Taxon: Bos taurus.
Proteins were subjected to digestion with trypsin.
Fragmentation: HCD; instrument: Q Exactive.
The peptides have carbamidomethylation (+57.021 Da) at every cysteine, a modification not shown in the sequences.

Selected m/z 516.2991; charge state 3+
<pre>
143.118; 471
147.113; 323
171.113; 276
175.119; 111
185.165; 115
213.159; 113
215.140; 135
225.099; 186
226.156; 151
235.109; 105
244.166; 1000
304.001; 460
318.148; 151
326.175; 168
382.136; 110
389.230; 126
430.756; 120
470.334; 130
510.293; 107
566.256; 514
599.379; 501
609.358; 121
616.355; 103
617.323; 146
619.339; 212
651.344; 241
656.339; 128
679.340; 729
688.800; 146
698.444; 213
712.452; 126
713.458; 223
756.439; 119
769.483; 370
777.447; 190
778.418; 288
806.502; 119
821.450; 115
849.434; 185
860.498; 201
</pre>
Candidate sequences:
  AIHEDIVAVELLPK - high, 99%
Formula: C71H119N17O21
Cleavages seen: 8 of 13
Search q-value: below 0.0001
Protein: Exosome complex exonuclease RRP44 (DIS3, F1N1R4)
Neutral mass: 1545.875 Da
Ion assignments: 244.17 y(2) | 679.34 b(6) | 566.26 b(5) | 599.38 y(5) | 143.12 int VA-CO | 769.48 y(7) | 147.11 y(1) | 778.42 b(7) | 171.11 int VA | 651.34 a(6) | 698.44 y(6) | 226.16 y(2)-H2O | 470.33 y(4) | 185.17 int IV-CO | 213.16 int IV | 382.14 int HED | 510.29 precursor-H2O+++